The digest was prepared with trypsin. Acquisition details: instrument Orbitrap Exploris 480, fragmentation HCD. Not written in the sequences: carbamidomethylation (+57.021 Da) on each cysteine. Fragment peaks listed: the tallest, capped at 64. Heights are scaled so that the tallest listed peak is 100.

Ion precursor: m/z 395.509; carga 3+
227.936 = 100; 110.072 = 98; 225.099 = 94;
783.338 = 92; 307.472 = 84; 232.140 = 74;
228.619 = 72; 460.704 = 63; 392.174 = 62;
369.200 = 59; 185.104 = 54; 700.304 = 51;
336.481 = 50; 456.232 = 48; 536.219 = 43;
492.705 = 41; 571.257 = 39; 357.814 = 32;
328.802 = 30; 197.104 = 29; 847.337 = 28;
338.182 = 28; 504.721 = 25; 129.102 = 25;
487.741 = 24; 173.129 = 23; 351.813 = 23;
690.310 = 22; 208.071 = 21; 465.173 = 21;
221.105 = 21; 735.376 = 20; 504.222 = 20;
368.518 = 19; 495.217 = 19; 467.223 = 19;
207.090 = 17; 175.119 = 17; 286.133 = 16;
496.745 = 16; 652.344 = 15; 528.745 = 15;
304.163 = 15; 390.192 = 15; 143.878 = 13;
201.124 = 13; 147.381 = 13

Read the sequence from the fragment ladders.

The precursor, m/z 395.509 with charge state 3+, has neutral mass 1183.505 Da.

y ions read from the C-terminal end; the starting point is water plus a proton (19.018):
y1 175.119: +156.101 = R
y2 232.140: +57.021 = G
y3 369.200: +137.060 = H
y4 456.232: +87.032 = S
y5 571.257: +115.025 = D
y6 700.304: +129.047 = E
y7 847.337: +147.033 = M(+15.99)
Whole peptide (MH+) minus the last y ion: 337.18 = an open gap

b series, N-terminal end first, starting from the mass of a proton (1.007):
b2 201.124: +200.117 = tentatively L/I + S, or T + V, order unknown
b3 338.182: +137.058 = H

Combined: [200.117 Da]HM[+15.9949]EDSHGR. These steps give only the mass of each gap.

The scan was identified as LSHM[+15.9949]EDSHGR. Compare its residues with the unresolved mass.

200.117 Da is LS, whose residues add up to 200.116.
The whole peptide comes to 1183.504 Da, against 1183.505 measured.

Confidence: very strong, 99%
Annotation: 175.119 y1+; 232.140 y2+; 369.200 y3+; 185.104 y3++; 456.232 y4+; 228.619 y4++; 571.257 y5+; 286.133 y5++; 700.304 y6+; 847.337 y7+; 492.705 y8++; 328.802 y8+++; 536.219 y9++; 357.814 y9+++; 201.124 b2+; 338.182 b3+; 783.338 y7-CH4SO+; 460.704 y8-CH4SO++; 504.222 y9-CH4SO++; 173.129 a2+; 197.104 int SH-CO; 207.090 int SH-H2O; 225.099 int SH; 110.072 imm(H)